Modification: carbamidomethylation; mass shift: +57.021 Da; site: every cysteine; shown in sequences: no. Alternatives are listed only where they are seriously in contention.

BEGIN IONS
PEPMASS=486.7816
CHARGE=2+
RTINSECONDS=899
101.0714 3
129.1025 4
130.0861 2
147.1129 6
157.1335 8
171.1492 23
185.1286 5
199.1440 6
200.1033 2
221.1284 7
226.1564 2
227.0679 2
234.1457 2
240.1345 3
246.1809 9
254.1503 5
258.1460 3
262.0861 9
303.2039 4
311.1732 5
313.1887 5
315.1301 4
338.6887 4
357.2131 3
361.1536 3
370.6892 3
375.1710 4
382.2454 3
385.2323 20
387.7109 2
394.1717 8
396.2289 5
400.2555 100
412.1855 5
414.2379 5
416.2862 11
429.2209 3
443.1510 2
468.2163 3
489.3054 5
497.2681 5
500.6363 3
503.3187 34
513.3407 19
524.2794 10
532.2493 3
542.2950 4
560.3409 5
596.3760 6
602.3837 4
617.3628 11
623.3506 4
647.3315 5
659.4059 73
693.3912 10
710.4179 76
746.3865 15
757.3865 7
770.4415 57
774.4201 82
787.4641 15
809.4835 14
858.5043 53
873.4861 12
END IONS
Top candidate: VVNM(ox)LPGVK
Match confidence: very strong
Lower-ranked matches: none in contention
Calculated mass: 971.5474 Da; Error: +1.3 ppm; Residues whose order the peaks leave open: none
What each peak is:
- 129.1025: y1-H2O+
- 130.0861: y1-NH3+
- 147.1129: y1+
- 171.1492: a2+
- 199.1440: b2+
- 246.1809: y2+
- 254.1503: internal PGV
- 303.2039: y3+
- 313.1887: b3+
- 361.1536: internal VNM(ox)
- 375.1710: internal NM(ox)L
- 382.2454: y4-H2O+
- 387.7109: y7++
- 400.2555: y4+
- 513.3407: y5+
- 596.3760: y6-CH4SO+
- 710.4179: y7-CH4SO+
- 757.3865: y7-NH3+
- 774.4201: y7+
- 809.4835: y8-CH4SO+
- 873.4861: y8+
Apparently also in the isolation window: IAQGVSGIVK (2+, m/z 486.30): b2+ 185.1286, y4+ 416.2862, y5+ 503.3187, y6+ 602.3837, y7+ 659.4059, y8+ 787.4641, y9+ 858.5043

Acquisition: Organism(s): Polytomella sp. SAG 198.80. The sample: strain: SAG 198.80; material: cells; medium: HAP medium with acetate (1 gC/L); time: exponential growth phase. Peptides were produced with trypsin as the protease. Measurements were performed with Q Exactive HF as the instrument.